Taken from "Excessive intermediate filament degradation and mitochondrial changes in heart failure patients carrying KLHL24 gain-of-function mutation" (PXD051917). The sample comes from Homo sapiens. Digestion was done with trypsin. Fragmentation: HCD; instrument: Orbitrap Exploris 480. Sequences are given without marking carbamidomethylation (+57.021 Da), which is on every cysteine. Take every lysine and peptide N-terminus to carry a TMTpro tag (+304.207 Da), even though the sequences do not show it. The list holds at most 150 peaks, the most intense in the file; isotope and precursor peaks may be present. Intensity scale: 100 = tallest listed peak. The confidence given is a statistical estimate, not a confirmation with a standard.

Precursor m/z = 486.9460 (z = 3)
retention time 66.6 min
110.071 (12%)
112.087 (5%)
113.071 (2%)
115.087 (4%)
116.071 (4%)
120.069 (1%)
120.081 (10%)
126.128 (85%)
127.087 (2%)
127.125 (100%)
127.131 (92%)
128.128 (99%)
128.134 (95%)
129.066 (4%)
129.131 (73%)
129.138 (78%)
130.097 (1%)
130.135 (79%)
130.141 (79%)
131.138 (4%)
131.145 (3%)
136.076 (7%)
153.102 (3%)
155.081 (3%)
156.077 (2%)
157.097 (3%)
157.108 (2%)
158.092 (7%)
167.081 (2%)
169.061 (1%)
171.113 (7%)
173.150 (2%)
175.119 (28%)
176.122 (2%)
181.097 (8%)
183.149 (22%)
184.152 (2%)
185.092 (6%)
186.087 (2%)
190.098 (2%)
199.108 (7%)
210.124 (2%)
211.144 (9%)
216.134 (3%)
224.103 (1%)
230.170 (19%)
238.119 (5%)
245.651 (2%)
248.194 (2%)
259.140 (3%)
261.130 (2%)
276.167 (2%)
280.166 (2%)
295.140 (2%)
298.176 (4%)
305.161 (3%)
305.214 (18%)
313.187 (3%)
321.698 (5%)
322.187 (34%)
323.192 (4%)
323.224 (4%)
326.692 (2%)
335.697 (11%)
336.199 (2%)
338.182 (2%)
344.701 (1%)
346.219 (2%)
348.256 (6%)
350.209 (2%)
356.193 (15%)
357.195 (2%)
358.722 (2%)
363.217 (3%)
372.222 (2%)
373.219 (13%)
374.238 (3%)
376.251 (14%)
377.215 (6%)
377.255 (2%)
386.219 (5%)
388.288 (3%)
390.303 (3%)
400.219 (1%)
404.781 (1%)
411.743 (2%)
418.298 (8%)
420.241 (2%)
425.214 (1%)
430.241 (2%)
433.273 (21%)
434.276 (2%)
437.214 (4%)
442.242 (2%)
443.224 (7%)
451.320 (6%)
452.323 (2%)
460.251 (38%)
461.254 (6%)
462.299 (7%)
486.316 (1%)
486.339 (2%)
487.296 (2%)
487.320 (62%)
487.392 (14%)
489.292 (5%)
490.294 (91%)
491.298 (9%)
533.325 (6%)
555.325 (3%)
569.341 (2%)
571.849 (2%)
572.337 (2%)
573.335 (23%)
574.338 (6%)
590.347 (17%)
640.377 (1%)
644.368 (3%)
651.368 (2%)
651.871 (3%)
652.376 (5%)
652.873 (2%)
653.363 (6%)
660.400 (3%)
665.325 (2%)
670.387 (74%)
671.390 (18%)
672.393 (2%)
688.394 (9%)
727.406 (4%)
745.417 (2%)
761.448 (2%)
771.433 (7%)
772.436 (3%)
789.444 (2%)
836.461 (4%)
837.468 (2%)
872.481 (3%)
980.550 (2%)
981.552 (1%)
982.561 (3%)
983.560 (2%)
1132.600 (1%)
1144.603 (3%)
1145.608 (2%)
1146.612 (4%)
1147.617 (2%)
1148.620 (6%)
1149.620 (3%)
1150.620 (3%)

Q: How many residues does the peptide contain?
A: Its length is 12 residues.

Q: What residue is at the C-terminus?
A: Arginine (R)

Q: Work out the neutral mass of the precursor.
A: In daltons, 1457.816, from (m/z − 1.00728) × 3.

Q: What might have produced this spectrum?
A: AGGPTTPLSPTR (99%)

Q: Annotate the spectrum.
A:
112.09 → R-NH3 immonium
126.13 → reporter
127.09 → internal GP-CO
127.13 → reporter
127.13 → reporter
128.13 → reporter
128.13 → reporter
129.13 → reporter
129.14 → reporter
130.14 → reporter
130.14 → reporter
131.14 → reporter
131.15 → reporter
155.08 → internal GP
157.10 → internal SP-CO
157.11 → y1-H2O+
158.09 → y1-NH3+
167.08 → internal SP-H2O
171.11 → internal PT-CO
175.12 → y1+
176.12 → y1+ M+1
181.10 → internal PT-H2O
183.15 → internal PL-CO
184.15 → internal PL-CO M+1
185.09 → internal SP
199.11 → internal PT
211.14 → internal PL
259.14 → y2-NH3+
276.17 → y2+
280.17 → internal PLS-H2O
298.18 → internal PLS
305.21 → tag ion
326.69 → y6-H2O++
335.70 → y6++
336.20 → y6++ M+1
348.26 → a1+
356.19 → y3-NH3+
357.20 → y3-NH3+ M+1
373.22 → y3+
376.25 → b1+
377.22 → y7-H2O++
377.26 → b1+ M+1
386.22 → y7++
433.27 → b2+
434.28 → b2+ M+1
442.24 → y4-H2O+
443.22 → y4-NH3+
460.25 → y4+
461.25 → y4+ M+1
462.30 → a3+
490.29 → b3+
491.30 → b3+ M+1
555.33 → y5-H2O+
569.34 → b4-H2O+
573.34 → y5+
574.34 → y5+ M+1
652.38 → y6-H2O+
653.36 → y6-NH3+
660.40 → a5+
670.39 → y6+
671.39 → y6+ M+1
672.39 → y6+ M+2
688.39 → b5+
761.45 → a6+
771.43 → y7+
772.44 → y7+ M+1
789.44 → b6+
872.48 → y8+

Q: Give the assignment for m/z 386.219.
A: At m/z 386.219 the ion is y7++, which denotes the last 7 residues (TPLSPTR), charge 2+.

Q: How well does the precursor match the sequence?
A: Theory gives m/z 486.9460; the error is then -0.1 ppm.

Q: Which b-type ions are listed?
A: b1, b2, b3, b5 and b6.

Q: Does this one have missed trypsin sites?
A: Count: 0.